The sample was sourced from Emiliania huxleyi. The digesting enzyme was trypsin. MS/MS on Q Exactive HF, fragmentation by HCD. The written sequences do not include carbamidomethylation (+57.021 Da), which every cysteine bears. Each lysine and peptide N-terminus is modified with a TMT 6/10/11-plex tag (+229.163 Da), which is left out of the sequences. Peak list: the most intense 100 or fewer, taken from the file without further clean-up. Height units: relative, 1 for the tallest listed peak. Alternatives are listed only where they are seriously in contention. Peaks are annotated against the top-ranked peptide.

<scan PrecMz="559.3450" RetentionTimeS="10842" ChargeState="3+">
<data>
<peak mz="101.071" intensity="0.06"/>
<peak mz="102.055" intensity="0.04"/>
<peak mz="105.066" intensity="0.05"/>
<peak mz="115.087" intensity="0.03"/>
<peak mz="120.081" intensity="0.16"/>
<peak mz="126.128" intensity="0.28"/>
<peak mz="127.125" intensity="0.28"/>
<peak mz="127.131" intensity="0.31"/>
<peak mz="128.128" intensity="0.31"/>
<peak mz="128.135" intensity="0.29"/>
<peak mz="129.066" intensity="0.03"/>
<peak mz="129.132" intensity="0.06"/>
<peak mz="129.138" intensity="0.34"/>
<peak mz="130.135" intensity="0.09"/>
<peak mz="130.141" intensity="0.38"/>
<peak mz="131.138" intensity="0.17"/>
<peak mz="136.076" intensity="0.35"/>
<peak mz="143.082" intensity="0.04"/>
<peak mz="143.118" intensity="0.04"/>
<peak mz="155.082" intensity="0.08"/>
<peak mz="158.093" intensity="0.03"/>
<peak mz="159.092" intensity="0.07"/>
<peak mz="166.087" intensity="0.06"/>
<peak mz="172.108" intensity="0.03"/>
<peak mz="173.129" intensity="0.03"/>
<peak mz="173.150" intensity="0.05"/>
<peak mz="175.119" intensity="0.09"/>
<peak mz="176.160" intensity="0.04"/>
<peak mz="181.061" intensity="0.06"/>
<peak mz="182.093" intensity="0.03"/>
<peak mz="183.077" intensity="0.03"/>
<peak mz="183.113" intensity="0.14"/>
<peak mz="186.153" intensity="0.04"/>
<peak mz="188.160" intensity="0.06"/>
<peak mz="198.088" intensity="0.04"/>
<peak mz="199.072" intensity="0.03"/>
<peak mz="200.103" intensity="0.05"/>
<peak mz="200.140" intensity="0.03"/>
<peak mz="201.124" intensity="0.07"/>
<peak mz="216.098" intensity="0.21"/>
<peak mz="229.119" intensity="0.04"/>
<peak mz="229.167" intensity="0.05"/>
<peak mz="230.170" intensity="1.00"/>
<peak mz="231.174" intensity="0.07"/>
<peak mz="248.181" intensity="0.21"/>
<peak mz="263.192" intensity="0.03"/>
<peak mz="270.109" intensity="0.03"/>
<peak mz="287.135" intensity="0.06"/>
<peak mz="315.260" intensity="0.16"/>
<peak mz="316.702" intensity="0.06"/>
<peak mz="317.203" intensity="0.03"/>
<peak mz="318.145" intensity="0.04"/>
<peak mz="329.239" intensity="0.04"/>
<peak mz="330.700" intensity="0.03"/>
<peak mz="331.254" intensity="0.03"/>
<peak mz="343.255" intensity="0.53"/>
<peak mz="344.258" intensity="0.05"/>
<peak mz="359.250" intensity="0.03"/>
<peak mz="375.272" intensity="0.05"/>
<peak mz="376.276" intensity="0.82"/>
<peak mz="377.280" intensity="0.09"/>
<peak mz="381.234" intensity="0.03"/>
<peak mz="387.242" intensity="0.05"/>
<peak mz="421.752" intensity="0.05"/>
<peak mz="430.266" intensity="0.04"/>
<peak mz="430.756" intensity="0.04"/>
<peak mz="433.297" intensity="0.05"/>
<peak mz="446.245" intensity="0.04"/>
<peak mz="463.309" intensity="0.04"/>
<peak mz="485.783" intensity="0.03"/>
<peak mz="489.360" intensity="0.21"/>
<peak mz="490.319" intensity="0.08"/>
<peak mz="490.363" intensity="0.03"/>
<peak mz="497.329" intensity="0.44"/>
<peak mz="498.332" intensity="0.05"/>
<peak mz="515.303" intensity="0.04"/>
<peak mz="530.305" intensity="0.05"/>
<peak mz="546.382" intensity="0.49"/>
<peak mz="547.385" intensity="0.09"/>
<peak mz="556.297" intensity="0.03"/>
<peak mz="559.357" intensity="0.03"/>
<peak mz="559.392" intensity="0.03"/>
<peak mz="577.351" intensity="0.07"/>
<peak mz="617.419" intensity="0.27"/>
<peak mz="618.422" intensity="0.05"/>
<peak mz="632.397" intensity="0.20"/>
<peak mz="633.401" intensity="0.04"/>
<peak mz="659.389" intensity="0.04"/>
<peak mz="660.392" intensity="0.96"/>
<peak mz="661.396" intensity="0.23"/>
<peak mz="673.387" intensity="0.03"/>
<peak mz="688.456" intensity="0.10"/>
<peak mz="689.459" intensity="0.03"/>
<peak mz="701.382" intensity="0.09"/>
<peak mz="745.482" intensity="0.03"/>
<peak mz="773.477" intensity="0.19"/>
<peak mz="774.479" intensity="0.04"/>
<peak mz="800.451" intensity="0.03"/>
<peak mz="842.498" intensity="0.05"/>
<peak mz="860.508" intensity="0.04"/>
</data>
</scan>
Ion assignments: imm(Q) (101.071), int AA-CO (115.087), reporter (126.128), reporter (127.125), reporter (127.131), reporter (128.128), reporter (128.135), int AG (129.066), reporter (129.132), reporter (129.138), reporter (130.135), reporter (130.141), reporter (131.138), imm(Y) (136.076), int AA (143.082), int PG (155.082), int QA-CO (172.108), int LS-CO (173.129), int LS-H2O (183.113), int SQ-H2O (198.088), int QA (200.103), int LS (201.124), int SQ (216.098), whole tag (230.170), whole tag 13C (231.174), int SQA (287.135), a1 (315.260), int PGY (318.145), b1 (343.255), b1 13C (344.258), y1-NH3 (359.250), y1 (376.276), y1 13C (377.280), y2 (489.360), y2 13C (490.363), b3 (497.329), b3 13C (498.332), y3 (546.382), y3 13C (547.385), y4 (617.419), y4 13C (618.422), a4 (632.397), a4 13C (633.401), b4 (660.392), b4 13C (661.396), y5 (688.456), y5 13C (689.459), a5 (745.482), b5 (773.477), b5 13C (774.479), b6-H2O (842.498), b6 (860.508)
Candidates:
* LPGYLSQAAGLK | 99%
Modifications: only the fixed ones | Chemical formula: C72[13C]8H132N16[15N]2O20 | Monoisotopic mass: 1675.0074 Da | Error: +3.4 ppm | Share of listed intensity explained: 81% | Bond coverage: 10 of 11 | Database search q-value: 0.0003 | Measured neutral mass: 1675.013 Da